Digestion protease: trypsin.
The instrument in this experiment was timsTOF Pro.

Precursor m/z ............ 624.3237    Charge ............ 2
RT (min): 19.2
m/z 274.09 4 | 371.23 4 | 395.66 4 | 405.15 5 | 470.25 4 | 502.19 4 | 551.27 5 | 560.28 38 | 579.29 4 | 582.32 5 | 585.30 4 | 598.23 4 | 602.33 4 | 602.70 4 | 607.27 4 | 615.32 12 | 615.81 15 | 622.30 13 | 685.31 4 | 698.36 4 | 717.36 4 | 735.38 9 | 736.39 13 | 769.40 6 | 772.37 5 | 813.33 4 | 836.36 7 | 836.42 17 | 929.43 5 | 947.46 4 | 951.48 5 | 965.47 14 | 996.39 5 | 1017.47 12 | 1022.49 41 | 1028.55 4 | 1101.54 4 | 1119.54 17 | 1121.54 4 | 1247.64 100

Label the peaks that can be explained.
1247.64: precursor, 1022.49: y9, 560.28: y10++, 1119.54: y10, 836.42: y7, 615.81: precursor-NH3++, 965.47: y8, 622.30: y5, 615.32: precursor-H2O++, 735.38: y6, 551.27: y10-H2O++, 405.15: y3-NH3, 717.36: y6-H2O, 1101.54: y10-H2O, 947.46: y8-H2O

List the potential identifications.
KPGETLSLSC[Carbamidomethyl]R (prob. 0.99)

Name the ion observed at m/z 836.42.
The ion y7 gives the peak at m/z 836.42; it corresponds to the last 7 residues (TLSLSCR), charge 1+.

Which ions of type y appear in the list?
y5, y6, y7, y8, y9 and y10.

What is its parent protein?
Ig-like domain-containing protein (A0A8C1QP50, Cyprinus carpio), residues 26 to 36 (other genes whose proteins hold it: 6).

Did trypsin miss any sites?
Count: 0.